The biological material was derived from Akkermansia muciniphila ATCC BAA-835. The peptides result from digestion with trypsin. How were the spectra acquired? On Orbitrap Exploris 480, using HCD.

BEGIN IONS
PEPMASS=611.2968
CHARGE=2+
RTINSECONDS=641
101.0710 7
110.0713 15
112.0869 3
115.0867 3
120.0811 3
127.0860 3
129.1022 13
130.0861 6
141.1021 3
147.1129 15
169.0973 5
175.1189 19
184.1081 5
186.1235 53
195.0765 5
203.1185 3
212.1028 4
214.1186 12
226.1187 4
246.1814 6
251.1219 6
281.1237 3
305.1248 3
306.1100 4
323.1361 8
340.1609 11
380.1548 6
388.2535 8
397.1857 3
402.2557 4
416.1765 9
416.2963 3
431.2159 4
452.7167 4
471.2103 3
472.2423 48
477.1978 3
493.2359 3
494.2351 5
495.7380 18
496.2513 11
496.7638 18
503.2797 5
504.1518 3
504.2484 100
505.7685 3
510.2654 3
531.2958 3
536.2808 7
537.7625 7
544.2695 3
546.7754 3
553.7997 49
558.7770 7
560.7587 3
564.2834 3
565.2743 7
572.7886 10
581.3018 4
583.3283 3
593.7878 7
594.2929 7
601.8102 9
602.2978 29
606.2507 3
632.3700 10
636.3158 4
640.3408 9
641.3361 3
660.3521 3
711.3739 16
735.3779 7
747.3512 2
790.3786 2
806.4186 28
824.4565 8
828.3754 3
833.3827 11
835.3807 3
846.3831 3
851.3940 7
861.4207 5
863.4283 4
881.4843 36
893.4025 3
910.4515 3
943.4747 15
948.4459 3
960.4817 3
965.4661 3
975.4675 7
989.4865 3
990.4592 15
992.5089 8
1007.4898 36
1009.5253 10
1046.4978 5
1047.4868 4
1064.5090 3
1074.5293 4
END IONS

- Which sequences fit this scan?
  #1 FMHC[+71.0371]SELKR 90%

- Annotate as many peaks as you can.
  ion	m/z
imm(H)	110.0713
imm(R-17)	112.0869
imm(F)	120.0811
y1	175.1189
a2	251.1219
b3	416.1765
y3	416.2963
y7(2+)	472.2423
y8(2+)	537.7625
prec-18(2+)	602.2978
y5	632.3700
y6	806.4186
y7	943.4747
b8	1047.4868
y8	1074.5293

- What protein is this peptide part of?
  UDP-N-acetylglucosamine 1-carboxyvinyltransferase (murA, B2UNJ3), residues 336 to 344.

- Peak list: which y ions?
  y1, y3, y5, y6, y7 and y8.

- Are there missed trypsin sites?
  1, located after K8.